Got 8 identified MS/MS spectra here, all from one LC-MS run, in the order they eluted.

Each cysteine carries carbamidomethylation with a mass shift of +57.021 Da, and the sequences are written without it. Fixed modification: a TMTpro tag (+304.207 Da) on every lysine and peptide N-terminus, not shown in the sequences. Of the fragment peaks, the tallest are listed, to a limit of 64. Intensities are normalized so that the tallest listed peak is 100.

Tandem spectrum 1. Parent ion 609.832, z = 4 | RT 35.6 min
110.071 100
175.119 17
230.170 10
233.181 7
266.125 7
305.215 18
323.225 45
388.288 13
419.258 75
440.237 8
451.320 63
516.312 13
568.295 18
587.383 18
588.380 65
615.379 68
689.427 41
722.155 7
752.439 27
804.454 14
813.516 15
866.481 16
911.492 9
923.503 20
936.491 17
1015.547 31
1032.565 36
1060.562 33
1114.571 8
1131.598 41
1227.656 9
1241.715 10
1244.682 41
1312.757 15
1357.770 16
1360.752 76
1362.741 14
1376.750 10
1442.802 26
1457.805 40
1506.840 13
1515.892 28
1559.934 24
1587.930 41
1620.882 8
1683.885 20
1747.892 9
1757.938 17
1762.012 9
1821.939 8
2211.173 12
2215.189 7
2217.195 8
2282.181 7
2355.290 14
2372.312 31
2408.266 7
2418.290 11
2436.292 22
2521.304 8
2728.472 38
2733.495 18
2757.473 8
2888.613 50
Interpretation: NPVHNGHALLM(ox)QDTHK (99%)
Cleavages seen: 14 of 15
Neutral mass: 2435.299 Da
Ion assignments:
110.071 100 immonium H
175.119 17 ?
230.170 10 ?
233.181 7 ?
266.125 7 internal GHA
305.215 18 intact tag
323.225 45 ?
388.288 13 ?
419.258 75 b(1)
440.237 8 ?
451.320 63 y(1)
516.312 13 b(2)
568.295 18 ?
587.383 18 a(3)
588.380 65 y(2)
615.379 68 b(3)
689.427 41 y(3)
722.155 7 ?
752.439 27 b(4)
804.454 14 y(4)
813.516 15 ?
866.481 16 b(5)
911.492 9 ?
923.503 20 b(6)
936.491 17 ?
1015.547 31 y(6)-64
1032.565 36 a(7)
1060.562 33 b(7)
1114.571 8 b(8)-17
1131.598 41 b(8)
1227.656 9 b(9)-17
1241.715 10 y(8)-64
1244.682 41 b(9)
1312.757 15 y(9)-64
1357.770 16 b(10)
1360.752 76 ?
1362.741 14 ?
1376.750 10 y(9)
1442.802 26 ?
1457.805 40 ?
1506.840 13 y(11)-64
1515.892 28 ?
1559.934 24 ?
1587.930 41 ?
1620.882 8 y(12)-64
1683.885 20 b(13)-64
1747.892 9 b(13)
1757.938 17 y(13)-64
1762.012 9 ?
1821.939 8 y(13)
2211.173 12 ?
2215.189 7 ?
2217.195 8 ?
2282.181 7 ?
2355.290 14 ?
2372.312 31 ?
2408.266 7 ?
2418.290 11 ?
2436.292 22 ?
2521.304 8 ?
2728.472 38 ?
2733.495 18 ?
2757.473 8 ?
2888.613 50 ?

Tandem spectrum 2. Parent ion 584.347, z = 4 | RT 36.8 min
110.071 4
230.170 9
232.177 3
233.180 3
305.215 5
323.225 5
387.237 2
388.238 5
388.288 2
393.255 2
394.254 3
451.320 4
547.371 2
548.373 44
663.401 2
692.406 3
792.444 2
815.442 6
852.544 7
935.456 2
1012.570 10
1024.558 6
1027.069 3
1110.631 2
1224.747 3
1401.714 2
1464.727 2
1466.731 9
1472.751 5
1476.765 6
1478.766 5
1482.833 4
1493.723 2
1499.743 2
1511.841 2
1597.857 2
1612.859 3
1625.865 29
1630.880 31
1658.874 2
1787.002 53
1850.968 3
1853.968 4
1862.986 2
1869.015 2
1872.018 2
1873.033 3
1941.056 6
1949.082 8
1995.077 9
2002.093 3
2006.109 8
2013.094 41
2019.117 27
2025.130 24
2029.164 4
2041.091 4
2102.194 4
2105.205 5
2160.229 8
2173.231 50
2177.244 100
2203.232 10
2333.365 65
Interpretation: KDEEKEDPK (99%)
Cleavages seen: 7 of 8
Neutral mass: 2333.359 Da
Ion assignments:
110.071 4 ?
230.170 9 ?
232.177 3 ?
233.180 3 ?
305.215 5 intact tag
323.225 5 ?
387.237 2 ?
388.238 5 ?
388.288 2 ?
393.255 2 ?
394.254 3 ?
451.320 4 y(1)
547.371 2 ?
548.373 44 y(2)
663.401 2 y(3)
692.406 3 ?
792.444 2 y(4)
815.442 6 ?
852.544 7 b(2)
935.456 2 ?
1012.570 10 ?
1024.558 6 ?
1027.069 3 ?
1110.631 2 b(4)
1224.747 3 y(5)
1401.714 2 ?
1464.727 2 ?
1466.731 9 ?
1472.751 5 ?
1476.765 6 ?
1478.766 5 ?
1482.833 4 y(7)
1493.723 2 ?
1499.743 2 ?
1511.841 2 ?
1597.857 2 y(8)
1612.859 3 ?
1625.865 29 ?
1630.880 31 ?
1658.874 2 ?
1787.002 53 b(7)
1850.968 3 ?
1853.968 4 ?
1862.986 2 ?
1869.015 2 ?
1872.018 2 ?
1873.033 3 ?
1941.056 6 ?
1949.082 8 ?
1995.077 9 ?
2002.093 3 ?
2006.109 8 ?
2013.094 41 ?
2019.117 27 ?
2025.130 24 ?
2029.164 4 ?
2041.091 4 ?
2102.194 4 ?
2105.205 5 ?
2160.229 8 ?
2173.231 50 ?
2177.244 100 ?
2203.232 10 ?
2333.365 65 ?

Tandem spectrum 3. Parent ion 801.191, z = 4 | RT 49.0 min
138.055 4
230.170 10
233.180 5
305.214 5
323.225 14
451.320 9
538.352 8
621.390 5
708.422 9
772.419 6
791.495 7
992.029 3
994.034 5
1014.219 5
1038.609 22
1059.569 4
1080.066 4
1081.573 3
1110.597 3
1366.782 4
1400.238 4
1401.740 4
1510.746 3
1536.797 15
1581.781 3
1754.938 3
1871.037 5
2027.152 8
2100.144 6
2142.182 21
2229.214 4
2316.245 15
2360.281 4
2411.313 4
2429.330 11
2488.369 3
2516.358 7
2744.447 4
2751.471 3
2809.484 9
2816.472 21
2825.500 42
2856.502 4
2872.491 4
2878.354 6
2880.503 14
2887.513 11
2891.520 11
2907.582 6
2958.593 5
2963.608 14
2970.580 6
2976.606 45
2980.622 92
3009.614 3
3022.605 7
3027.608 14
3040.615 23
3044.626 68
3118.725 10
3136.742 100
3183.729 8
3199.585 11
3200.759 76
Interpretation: GKEDISQNKDDSSLSM(ox)SK (90%)
Cleavages seen: 6 of 17
Neutral mass: 3200.735 Da
Ion assignments:
138.055 4 ?
230.170 10 ?
233.180 5 ?
305.214 5 intact tag
323.225 14 ?
451.320 9 y(1)
538.352 8 y(2)
621.390 5 y(3)-64
708.422 9 y(4)-64
772.419 6 y(4)
791.495 7 ?
992.029 3 ?
994.034 5 ?
1014.219 5 ?
1038.609 22 b(4)
1059.569 4 y(7)
1080.066 4 ?
1081.573 3 ?
1110.597 3 y(8)-64
1366.782 4 b(7)
1400.238 4 ?
1401.740 4 ?
1510.746 3 ?
1536.797 15 ?
1581.781 3 ?
1754.938 3 ?
1871.037 5 ?
2027.152 8 ?
2100.144 6 y(14)-64
2142.182 21 ?
2229.214 4 ?
2316.245 15 ?
2360.281 4 ?
2411.313 4 ?
2429.330 11 ?
2488.369 3 ?
2516.358 7 ?
2744.447 4 ?
2751.471 3 ?
2809.484 9 ?
2816.472 21 ?
2825.500 42 ?
2856.502 4 ?
2872.491 4 ?
2878.354 6 ?
2880.503 14 ?
2887.513 11 ?
2891.520 11 ?
2907.582 6 ?
2958.593 5 ?
2963.608 14 ?
2970.580 6 ?
2976.606 45 ?
2980.622 92 ?
3009.614 3 ?
3022.605 7 ?
3027.608 14 ?
3040.615 23 ?
3044.626 68 ?
3118.725 10 ?
3136.742 100 ?
3183.729 8 ?
3199.585 11 ?
3200.759 76 ?

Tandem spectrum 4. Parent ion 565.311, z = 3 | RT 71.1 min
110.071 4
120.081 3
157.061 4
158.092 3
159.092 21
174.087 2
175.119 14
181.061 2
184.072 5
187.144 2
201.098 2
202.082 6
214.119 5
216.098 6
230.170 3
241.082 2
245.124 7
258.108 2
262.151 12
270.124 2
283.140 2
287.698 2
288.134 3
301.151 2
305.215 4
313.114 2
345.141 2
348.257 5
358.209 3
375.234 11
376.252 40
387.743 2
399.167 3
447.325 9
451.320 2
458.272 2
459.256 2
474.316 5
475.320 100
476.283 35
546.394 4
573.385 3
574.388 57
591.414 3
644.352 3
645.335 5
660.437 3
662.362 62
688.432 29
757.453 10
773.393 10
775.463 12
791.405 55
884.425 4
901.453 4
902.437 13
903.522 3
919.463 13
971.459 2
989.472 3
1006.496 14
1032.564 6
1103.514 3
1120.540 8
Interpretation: AVVNSQEWTLSR (99%)
Cleavages seen: 11 of 11
Source protein: Arf-GAP with GTPase, ANK repeat and PH domain-containing protein 2 (Agap2, Q8CGU4)
Protein's organism: Rattus norvegicus
Neutral mass: 1692.911 Da
Ion assignments:
110.071 4 ?
120.081 3 ?
157.061 4 ?
158.092 3 y(1)-17
159.092 21 immonium W
174.087 2 internal NS-28
175.119 14 y(1)
181.061 2 ?
184.072 5 internal NS-18
187.144 2 ?
201.098 2 ?
202.082 6 internal NS
214.119 5 internal VN
216.098 6 internal SQ
230.170 3 ?
241.082 2 ?
245.124 7 y(2)-17
258.108 2 internal QE
262.151 12 y(2)
270.124 2 internal WT-18
283.140 2 internal VNS-18
287.698 2 ?
288.134 3 internal WT
301.151 2 internal VNS
305.215 4 intact tag
313.114 2 ?
345.141 2 internal SQE
348.257 5 a(1)
358.209 3 y(3)-17
375.234 11 y(3)
376.252 40 b(1)
387.743 2 ?
399.167 3 ?
447.325 9 a(2)
451.320 2 ?
458.272 2 y(4)-18
459.256 2 y(4)-17
474.316 5 ?
475.320 100 b(2)
476.283 35 y(4)
546.394 4 a(3)
573.385 3 ?
574.388 57 b(3)
591.414 3 ?
644.352 3 y(5)-18
645.335 5 y(5)-17
660.437 3 a(4)
662.362 62 y(5)
688.432 29 b(4)
757.453 10 b(5)-18
773.393 10 y(6)-18
775.463 12 b(5)
791.405 55 y(6)
884.425 4 ?
901.453 4 y(7)-18
902.437 13 y(7)-17
903.522 3 b(6)
919.463 13 y(7)
971.459 2 ?
989.472 3 y(8)-17
1006.496 14 y(8)
1032.564 6 b(7)
1103.514 3 y(9)-17
1120.540 8 y(9)

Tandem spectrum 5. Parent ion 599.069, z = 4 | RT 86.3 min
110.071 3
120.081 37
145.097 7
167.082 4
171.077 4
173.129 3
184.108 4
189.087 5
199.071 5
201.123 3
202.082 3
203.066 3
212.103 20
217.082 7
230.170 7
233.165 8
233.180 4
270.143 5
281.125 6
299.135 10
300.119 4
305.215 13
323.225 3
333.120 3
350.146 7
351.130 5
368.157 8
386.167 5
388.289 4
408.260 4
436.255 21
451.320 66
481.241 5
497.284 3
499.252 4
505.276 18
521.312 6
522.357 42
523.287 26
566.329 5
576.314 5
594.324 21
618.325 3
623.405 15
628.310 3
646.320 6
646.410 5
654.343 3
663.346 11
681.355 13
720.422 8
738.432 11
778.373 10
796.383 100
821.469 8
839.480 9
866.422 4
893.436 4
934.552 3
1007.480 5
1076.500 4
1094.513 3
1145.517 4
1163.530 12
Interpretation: MSASDPNSSIFLTDTAK (99%)
Cleavages seen: 13 of 16
Source protein: Tryptophan--tRNA ligase, cytoplasmic (Wars1, Q6P7B0)
Protein's organism: Rattus norvegicus
Neutral mass: 2392.247 Da
Ion assignments:
110.071 3 ?
120.081 37 immonium F
145.097 7 ?
167.082 4 ?
171.077 4 ?
173.129 3 internal SI-28
184.108 4 internal PN-28
189.087 5 internal TD-28
199.071 5 internal TD-18
201.123 3 internal SI
202.082 3 internal NS
203.066 3 internal SD
212.103 20 internal PN
217.082 7 internal TD
230.170 7 ?
233.165 8 ?
233.180 4 ?
270.143 5 ?
281.125 6 internal PNS-18
299.135 10 internal PNS
300.119 4 internal SDP
305.215 13 intact tag
323.225 3 ?
333.120 3 ?
350.146 7 ?
351.130 5 ?
368.157 8 ?
386.167 5 internal PNSS
388.289 4 ?
408.260 4 a(1)
436.255 21 b(1)
451.320 66 y(1)
481.241 5 ?
497.284 3 ?
499.252 4 internal PNSSI
505.276 18 b(2)-18
521.312 6 ?
522.357 42 y(2)
523.287 26 b(2)
566.329 5 a(3)
576.314 5 b(3)-18
594.324 21 b(3)
618.325 3 ?
623.405 15 y(3)
628.310 3 ?
646.320 6 internal PNSSIF
646.410 5 ?
654.343 3 ?
663.346 11 b(4)-18
681.355 13 b(4)
720.422 8 y(4)-18
738.432 11 y(4)
778.373 10 b(5)-18
796.383 100 b(5)
821.469 8 y(5)-18
839.480 9 y(5)
866.422 4 ?
893.436 4 b(6)
934.552 3 y(6)-18
1007.480 5 b(7)
1076.500 4 b(8)-18
1094.513 3 b(8)
1145.517 4 ?
1163.530 12 b(9)-18

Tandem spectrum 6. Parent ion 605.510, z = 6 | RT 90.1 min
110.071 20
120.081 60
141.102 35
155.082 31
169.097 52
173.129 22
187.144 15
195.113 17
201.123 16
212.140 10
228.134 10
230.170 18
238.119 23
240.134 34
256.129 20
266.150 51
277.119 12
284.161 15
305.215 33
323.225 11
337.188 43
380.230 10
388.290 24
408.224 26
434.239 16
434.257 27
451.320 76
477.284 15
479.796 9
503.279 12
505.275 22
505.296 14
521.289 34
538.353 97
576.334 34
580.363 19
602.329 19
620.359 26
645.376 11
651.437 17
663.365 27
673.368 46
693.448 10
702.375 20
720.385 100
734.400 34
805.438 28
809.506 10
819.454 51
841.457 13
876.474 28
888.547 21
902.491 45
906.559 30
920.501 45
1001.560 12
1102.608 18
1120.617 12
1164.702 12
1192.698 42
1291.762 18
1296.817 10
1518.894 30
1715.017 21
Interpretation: EAASGVTVTVTGPPAAPAPAPPAPAAPAPGTLSK (90%)
Cleavages seen: 13 of 33
Source protein: Voltage-dependent calcium channel gamma-8 subunit (Cacng8, Q8VHW5)
Protein's organism: Rattus norvegicus
Neutral mass: 3627.016 Da
Ion assignments:
110.071 20 ?
120.081 60 ?
141.102 35 ?
155.082 31 ?
169.097 52 ?
173.129 22 ?
187.144 15 ?
195.113 17 ?
201.123 16 ?
212.140 10 ?
228.134 10 ?
230.170 18 ?
238.119 23 internal TGP-18
240.134 34 internal PAA
256.129 20 internal TGP
266.150 51 internal PPA
277.119 12 ?
284.161 15 ?
305.215 33 intact tag
323.225 11 ?
337.188 43 internal PPAA
380.230 10 ?
388.290 24 ?
408.224 26 internal PAAPA
434.239 16 internal PPAAP
434.257 27 b(1)
451.320 76 y(1)
477.284 15 ?
479.796 9 ?
503.279 12 ?
505.275 22 internal PPAAPA
505.296 14 b(2)
521.289 34 ?
538.353 97 y(2)
576.334 34 b(3)
580.363 19 ?
602.329 19 ?
620.359 26 ?
645.376 11 ?
651.437 17 y(3)
663.365 27 b(4)
673.368 46 ?
693.448 10 ?
702.375 20 b(5)-18
720.385 100 b(5)
734.400 34 ?
805.438 28 ?
809.506 10 y(5)
819.454 51 b(6)
841.457 13 ?
876.474 28 ?
888.547 21 y(6)-18
902.491 45 b(7)-18
906.559 30 y(6)
920.501 45 b(7)
1001.560 12 b(8)-18
1102.608 18 b(9)-18
1120.617 12 b(9)
1164.702 12 ?
1192.698 42 ?
1291.762 18 ?
1296.817 10 ?
1518.894 30 ?
1715.017 21 ?

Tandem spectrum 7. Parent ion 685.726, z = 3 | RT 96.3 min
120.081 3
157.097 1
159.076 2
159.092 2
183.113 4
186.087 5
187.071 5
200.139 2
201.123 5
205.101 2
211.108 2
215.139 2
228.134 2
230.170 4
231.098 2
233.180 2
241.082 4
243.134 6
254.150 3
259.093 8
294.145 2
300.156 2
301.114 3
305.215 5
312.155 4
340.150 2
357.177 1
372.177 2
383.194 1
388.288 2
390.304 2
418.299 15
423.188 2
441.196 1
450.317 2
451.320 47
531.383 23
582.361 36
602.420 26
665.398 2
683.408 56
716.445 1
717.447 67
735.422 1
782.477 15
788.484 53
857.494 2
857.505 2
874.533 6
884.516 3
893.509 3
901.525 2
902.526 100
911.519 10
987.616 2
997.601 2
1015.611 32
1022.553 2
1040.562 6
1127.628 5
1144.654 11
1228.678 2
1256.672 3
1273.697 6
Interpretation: LLADANLEEVTMK (99%)
Cleavages seen: 12 of 12
Source protein: Protein DEK (Dek, Q6AXS3)
Protein's organism: Rattus norvegicus
Neutral mass: 2054.156 Da
Ion assignments:
120.081 3 ?
157.097 1 ?
159.076 2 internal AD-28
159.092 2 ?
183.113 4 internal VT-18
186.087 5 internal AN
187.071 5 internal AD
200.139 2 internal NL-28
201.123 5 internal VT
205.101 2 ?
211.108 2 ?
215.139 2 internal LE-28
228.134 2 internal NL
230.170 4 ?
231.098 2 internal EE-28
233.180 2 ?
241.082 4 internal EE-18
243.134 6 internal LE
254.150 3 ?
259.093 8 internal EE
294.145 2 ?
300.156 2 internal LAD
301.114 3 internal DAN
305.215 5 intact tag
312.155 4 ?
340.150 2 ?
357.177 1 internal NLE
372.177 2 internal LEE
383.194 1 ?
388.288 2 ?
390.304 2 a(1)
418.299 15 b(1)
423.188 2 ?
441.196 1 ?
450.317 2 ?
451.320 47 y(1)
531.383 23 b(2)
582.361 36 y(2)
602.420 26 b(3)
665.398 2 y(3)-18
683.408 56 y(3)
716.445 1 ?
717.447 67 b(4)
735.422 1 ?
782.477 15 y(4)
788.484 53 b(5)
857.494 2 ?
857.505 2 ?
874.533 6 a(6)
884.516 3 b(6)-18
893.509 3 y(5)-18
901.525 2 ?
902.526 100 b(6)
911.519 10 y(5)
987.616 2 a(7)
997.601 2 b(7)-18
1015.611 32 b(7)
1022.553 2 y(6)-18
1040.562 6 y(6)
1127.628 5 b(8)-17
1144.654 11 b(8)
1228.678 2 ?
1256.672 3 b(9)-17
1273.697 6 b(9)

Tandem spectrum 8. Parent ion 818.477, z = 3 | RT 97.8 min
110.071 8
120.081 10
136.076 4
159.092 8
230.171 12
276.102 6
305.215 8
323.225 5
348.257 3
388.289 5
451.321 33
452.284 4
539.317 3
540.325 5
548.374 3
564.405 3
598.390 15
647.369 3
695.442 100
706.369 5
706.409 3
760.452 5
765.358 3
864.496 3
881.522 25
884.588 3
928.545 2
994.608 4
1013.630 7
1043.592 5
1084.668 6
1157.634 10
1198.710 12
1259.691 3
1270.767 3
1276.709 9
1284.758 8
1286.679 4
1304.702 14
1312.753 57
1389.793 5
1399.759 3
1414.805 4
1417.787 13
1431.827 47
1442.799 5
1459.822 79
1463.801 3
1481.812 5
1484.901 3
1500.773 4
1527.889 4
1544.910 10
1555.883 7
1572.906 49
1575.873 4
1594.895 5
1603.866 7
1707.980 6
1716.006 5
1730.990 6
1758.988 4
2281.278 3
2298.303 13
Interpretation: FKEANNFLWPFK (99%)
Cleavages seen: 11 of 11
Neutral mass: 2452.409 Da
Ion assignments:
110.071 8 ?
120.081 10 immonium F
136.076 4 ?
159.092 8 immonium W
230.171 12 ?
276.102 6 ?
305.215 8 intact tag
323.225 5 ?
348.257 3 ?
388.289 5 ?
451.321 33 y(1)
452.284 4 b(1)
539.317 3 ?
540.325 5 ?
548.374 3 ?
564.405 3 ?
598.390 15 y(2)
647.369 3 ?
695.442 100 y(3)
706.369 5 ?
706.409 3 ?
760.452 5 ?
765.358 3 ?
864.496 3 y(4)-17
881.522 25 y(4)
884.588 3 b(2)
928.545 2 ?
994.608 4 y(5)
1013.630 7 b(3)
1043.592 5 ?
1084.668 6 b(4)
1157.634 10 ?
1198.710 12 b(5)
1259.691 3 ?
1270.767 3 ?
1276.709 9 ?
1284.758 8 a(6)
1286.679 4 ?
1304.702 14 ?
1312.753 57 b(6)
1389.793 5 ?
1399.759 3 ?
1414.805 4 ?
1417.787 13 ?
1431.827 47 a(7)
1442.799 5 b(7)-17
1459.822 79 b(7)
1463.801 3 ?
1481.812 5 ?
1484.901 3 ?
1500.773 4 ?
1527.889 4 ?
1544.910 10 a(8)
1555.883 7 b(8)-17
1572.906 49 b(8)
1575.873 4 ?
1594.895 5 ?
1603.866 7 ?
1707.980 6 ?
1716.006 5 ?
1730.990 6 a(9)
1758.988 4 b(9)
2281.278 3 ?
2298.303 13 ?
Probable co-eluting peptide: QQKEEETILVFNVTQLGTEATMR, charge 4, m/z 819.20; its peaks: y(7) = 765.358; b(7) = 1481.812; b(8) = 1594.895; b(9) = 1707.980

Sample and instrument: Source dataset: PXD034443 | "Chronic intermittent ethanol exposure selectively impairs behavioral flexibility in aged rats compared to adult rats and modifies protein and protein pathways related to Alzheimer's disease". Biological source: Rattus norvegicus. The enzyme used for digestion was trypsin. Mass spectrometer: Q Exactive HF.